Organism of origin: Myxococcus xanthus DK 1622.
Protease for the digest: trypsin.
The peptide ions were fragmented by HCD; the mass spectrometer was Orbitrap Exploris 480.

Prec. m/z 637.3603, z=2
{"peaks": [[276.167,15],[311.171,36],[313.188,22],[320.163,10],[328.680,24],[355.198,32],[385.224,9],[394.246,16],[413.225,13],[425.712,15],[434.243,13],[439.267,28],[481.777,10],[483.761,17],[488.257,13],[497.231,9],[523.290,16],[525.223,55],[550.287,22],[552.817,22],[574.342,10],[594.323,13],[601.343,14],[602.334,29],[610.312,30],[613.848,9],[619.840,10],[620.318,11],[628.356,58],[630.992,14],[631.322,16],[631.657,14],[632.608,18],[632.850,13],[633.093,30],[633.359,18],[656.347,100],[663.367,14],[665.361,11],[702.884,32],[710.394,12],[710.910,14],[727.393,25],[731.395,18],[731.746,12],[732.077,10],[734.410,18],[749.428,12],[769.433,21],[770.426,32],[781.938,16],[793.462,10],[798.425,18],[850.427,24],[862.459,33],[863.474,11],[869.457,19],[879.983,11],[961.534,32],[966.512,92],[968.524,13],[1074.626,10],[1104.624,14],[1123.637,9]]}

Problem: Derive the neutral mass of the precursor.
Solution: That works out to 1272.706 Da: (m/z − 1.00728) × 2.

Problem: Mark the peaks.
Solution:
* 276.167 = y2+
* 413.225 = y3+
* 550.287 = y4+
* 663.367 = y5+
* 734.410 = y6+
* 862.459 = y7+
* 961.534 = y8+
* 1074.626 = y9+
* 313.188 = b3+
* 394.246 = b4-H2O+
* 523.290 = b5-NH3+
* 594.323 = b6-NH3+
* 628.356 = p-H2O++

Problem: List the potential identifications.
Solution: QALVQAIHHTR
How sure: almost certain
Also possible: none

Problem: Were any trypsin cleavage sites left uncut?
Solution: There are none.

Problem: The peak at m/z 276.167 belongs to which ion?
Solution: The ion at m/z 276.167 is y2+, corresponding to the last 2 residues (TR), charge 1+.

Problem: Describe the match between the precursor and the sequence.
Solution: Against the calculated m/z of 637.3598, the error is +0.7 ppm.